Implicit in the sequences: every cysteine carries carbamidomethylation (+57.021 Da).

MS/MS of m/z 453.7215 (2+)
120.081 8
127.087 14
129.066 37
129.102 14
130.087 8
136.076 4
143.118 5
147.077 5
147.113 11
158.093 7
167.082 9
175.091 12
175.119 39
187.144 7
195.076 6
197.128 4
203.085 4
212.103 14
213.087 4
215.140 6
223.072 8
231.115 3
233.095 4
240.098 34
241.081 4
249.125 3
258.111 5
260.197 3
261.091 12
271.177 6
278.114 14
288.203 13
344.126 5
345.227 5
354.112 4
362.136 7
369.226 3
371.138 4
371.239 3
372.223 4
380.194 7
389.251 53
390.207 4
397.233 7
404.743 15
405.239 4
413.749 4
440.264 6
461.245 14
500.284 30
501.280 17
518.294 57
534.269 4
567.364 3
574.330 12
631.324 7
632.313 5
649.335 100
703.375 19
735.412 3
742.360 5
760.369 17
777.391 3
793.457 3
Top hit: EQMETIR, probability 99%
Chemical formula: C36H63N11O14S
Calculated monoisotopic mass: 905.4277 Da
Share of listed intensity explained: 58%
Bonds covered: 6 of 6
Ion assignments: y1 = 175.119 | y2 = 288.203 | y3 = 389.251 | y4 = 518.294 | y5 = 649.335 | y6 = 777.391 | b2 = 258.111 | y1-17 = 158.093 | y2-17 = 271.177 | y3-18 = 371.239 | y3-17 = 372.223 | y4-18 = 500.284 | y5-18 = 631.324 | y5-17 = 632.313 | y6-17 = 760.369 | y6-18(2+) = 380.194 | b2-18 = 240.098 | b2-17 = 241.081 | b3-18 = 371.138 | internal-TI-28 = 187.144 | internal-TI-18 = 197.128 | internal-TI = 215.140 | internal-ME-28 = 233.095 | internal-ME = 261.091 | internal-MET-18 = 344.126 | internal-MET = 362.136

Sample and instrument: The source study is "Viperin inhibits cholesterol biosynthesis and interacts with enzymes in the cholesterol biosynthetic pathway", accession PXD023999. The biological material was derived from Homo sapiens. Recorded for this sample: strain: HEK293T; material: cells; genotype: 3x-FLAG-viperin overexpression; treatment: anti-FLAG pull-down; extract: anti-FLAG immunoprecipitation. The enzyme used for digestion was trypsin. Precursors were fragmented using HCD; instrument: Orbitrap Fusion.